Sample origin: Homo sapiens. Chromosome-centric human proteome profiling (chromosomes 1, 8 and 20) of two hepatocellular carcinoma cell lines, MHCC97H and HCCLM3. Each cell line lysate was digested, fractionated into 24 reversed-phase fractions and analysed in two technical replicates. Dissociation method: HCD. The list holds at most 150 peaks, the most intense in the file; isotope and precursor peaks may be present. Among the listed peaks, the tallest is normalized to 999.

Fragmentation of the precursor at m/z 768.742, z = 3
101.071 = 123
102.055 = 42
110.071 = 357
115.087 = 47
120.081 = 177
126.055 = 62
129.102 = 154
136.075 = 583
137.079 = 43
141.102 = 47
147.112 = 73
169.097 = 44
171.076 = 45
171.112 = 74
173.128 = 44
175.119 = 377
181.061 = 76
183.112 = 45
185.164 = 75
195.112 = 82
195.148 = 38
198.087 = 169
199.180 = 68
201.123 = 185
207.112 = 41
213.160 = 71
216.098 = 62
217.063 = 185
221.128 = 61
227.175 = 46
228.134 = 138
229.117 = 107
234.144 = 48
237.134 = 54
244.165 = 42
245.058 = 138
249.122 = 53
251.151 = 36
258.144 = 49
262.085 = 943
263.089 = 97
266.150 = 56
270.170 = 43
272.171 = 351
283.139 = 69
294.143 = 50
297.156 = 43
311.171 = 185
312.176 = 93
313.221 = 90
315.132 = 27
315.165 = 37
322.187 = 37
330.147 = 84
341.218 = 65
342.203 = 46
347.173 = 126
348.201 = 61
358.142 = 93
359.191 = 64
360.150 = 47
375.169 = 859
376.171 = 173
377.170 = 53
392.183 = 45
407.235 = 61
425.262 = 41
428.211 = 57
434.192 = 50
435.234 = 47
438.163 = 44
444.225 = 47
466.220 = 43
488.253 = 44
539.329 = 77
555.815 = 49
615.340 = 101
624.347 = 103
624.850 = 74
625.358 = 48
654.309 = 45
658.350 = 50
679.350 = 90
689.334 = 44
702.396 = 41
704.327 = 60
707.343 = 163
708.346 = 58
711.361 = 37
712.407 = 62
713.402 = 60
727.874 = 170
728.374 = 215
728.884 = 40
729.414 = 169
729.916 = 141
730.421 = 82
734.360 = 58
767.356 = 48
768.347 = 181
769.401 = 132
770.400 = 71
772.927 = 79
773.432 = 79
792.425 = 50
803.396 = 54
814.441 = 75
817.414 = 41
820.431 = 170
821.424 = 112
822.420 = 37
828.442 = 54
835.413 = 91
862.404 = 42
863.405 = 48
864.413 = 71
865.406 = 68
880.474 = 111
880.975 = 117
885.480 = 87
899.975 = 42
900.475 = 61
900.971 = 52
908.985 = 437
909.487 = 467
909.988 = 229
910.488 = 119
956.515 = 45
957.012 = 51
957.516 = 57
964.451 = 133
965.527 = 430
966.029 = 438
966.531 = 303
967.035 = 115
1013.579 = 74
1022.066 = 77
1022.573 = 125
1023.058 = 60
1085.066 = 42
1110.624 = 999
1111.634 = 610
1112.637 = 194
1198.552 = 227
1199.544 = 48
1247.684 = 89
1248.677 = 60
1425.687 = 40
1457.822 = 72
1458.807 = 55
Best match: M(ox)NILGSQSPLHPSTLSTVIHR
Match confidence: almost certain, 99%
Protein match: Growth factor receptor-bound protein 10 (GRB10, Q13322)
Location: 469-489
Organism: Homo sapiens
Neutral mass: 2303.204 Da
Stretches of unproven order: M1-N2, S6-Q7, P9-L10, S13-L15, S16-V18, I19-H20
Peak labels:
mz,ion
101.071,immonium Q
110.071,immonium H
171.112,internal-LG
173.128,internal-LS-CO
175.119,y1
183.112,internal-LS-H2O
185.164,internal-VI-CO
198.087,b2-CH4SO
199.180,internal-IL-CO
201.123,internal-LS
213.160,internal-VI
216.098,internal-SQ
227.175,internal-IL
228.134,internal-NI
245.058,b2-NH3
251.151,internal-LH
258.144,internal-LGS
262.085,b2
263.089,b2 13C
311.171,b3-CH4SO
341.218,internal-NIL
347.173,a3
348.201,internal-PLH
358.142,b3-NH3
360.150,internal-GSQS
375.169,b3
376.171,b3 13C
425.262,y3
435.234,internal-SPLH
488.253,b4
555.815,y10^2
615.340,y11-H2O^2
624.347,y11^2
624.850,y11^2 13C
625.358,y11^2 13C2
712.407,y6
729.414,y13^2
729.916,y13^2 13C
730.421,y13^2 13C2
772.927,y14^2
773.432,y14^2 13C
828.442,y15-NH3^2
880.474,y16^2
880.975,y16^2 13C
899.975,y17-H2O^2
900.475,y17-NH3^2
900.971,y17-NH3^2 13C
908.985,y17^2
909.487,y17^2 13C
909.988,y17^2 13C2
910.488,y17^2 13C3
956.515,y18-H2O^2
957.012,y18-H2O^2 13C
957.516,y18-H2O^2 13C2
965.527,y18^2
966.029,y18^2 13C
966.531,y18^2 13C2
967.035,y18^2 13C3
1013.579,y9
1022.066,y19^2
1022.573,y19^2 13C
1110.624,y10
1111.634,y10 13C
1112.637,y10 13C2
1247.684,y11
1248.677,y11 13C
1457.822,y13